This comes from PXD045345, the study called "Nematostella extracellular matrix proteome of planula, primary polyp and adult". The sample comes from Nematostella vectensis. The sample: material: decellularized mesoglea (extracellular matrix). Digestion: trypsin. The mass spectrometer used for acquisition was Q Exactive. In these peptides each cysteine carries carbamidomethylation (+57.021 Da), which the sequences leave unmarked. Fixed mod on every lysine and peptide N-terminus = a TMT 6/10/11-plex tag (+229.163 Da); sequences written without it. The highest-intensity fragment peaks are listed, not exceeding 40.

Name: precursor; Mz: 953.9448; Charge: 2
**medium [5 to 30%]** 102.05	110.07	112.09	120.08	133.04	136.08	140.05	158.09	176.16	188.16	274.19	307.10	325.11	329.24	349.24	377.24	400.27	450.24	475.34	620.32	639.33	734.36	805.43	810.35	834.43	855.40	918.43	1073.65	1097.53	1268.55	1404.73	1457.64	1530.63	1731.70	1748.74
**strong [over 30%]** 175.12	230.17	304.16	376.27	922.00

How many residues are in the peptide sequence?
13 amino acid residues.

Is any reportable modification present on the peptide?
Yes - deamidation on Q7.

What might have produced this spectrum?
FFDESIQ(+0.98)CAEQFR 98%

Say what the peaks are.
175.12 (y1+) | 450.24 (y3+) | 810.35 (y6+) | 1268.55 (y10+) | 377.24 (b1+) | 639.33 (b3+) | 855.40 (b5+) | 1097.53 (b7+) | 1457.64 (b10+) | 158.09 (y1-NH3+) | 349.24 (a1+) | 102.05 (imm E) | 112.09 (imm R-NH3) | 120.08 (imm F) | 133.04 (imm C(cam)) | 230.17 (whole tag)

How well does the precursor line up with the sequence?
The calculated m/z is 953.9458, so the error is -1.0 ppm.

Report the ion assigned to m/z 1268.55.
m/z 1268.55 is due to y10+, that is, the last 10 residues (ESIQCAEQFR), charge 1+.

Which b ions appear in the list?
b1, b3, b5, b7 and b10.

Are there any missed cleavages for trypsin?
Missed sites: 0.